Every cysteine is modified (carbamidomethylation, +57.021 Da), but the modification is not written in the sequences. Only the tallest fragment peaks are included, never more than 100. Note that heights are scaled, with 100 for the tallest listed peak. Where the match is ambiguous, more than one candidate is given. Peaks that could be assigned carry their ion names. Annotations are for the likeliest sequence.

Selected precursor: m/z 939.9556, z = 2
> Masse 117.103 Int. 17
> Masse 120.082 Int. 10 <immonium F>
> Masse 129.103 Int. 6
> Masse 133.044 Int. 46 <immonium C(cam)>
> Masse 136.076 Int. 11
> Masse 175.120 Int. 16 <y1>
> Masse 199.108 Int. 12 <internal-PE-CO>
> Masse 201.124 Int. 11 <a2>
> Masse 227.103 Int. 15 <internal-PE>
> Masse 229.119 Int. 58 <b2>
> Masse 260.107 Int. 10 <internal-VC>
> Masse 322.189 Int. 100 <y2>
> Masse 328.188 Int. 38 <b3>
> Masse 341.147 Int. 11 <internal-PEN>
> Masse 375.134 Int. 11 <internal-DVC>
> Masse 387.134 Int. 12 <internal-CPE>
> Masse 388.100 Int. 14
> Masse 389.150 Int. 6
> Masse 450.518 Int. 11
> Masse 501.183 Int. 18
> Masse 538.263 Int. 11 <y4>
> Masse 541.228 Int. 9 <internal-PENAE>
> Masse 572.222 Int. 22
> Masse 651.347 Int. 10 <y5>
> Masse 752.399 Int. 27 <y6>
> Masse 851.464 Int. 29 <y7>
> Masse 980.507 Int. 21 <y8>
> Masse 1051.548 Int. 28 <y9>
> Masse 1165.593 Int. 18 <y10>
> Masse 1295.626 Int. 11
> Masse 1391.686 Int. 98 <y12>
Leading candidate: IDVCPENAEVTLTDFR, 99%
Mods: only the fixed ones
Molecular formula: C80H127N21O29S
Theoretical neutral mass: 1877.8829 Da
Precursor mass error: +7.3 ppm
Intensity explained: 84%
Bond coverage: 12 of 15
Precursor neutral mass: 1877.897 Da
Order not shown by the fragments: I1-D2, P5-E6, T13-D14

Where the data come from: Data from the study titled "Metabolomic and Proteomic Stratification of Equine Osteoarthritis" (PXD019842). The sample was sourced from Equus caballus. Sample conditions: material: synovial fluid; extract: ProteoMiner depleted. For digestion, trypsin was used. Tandem mass spectra were obtained on Q Exactive.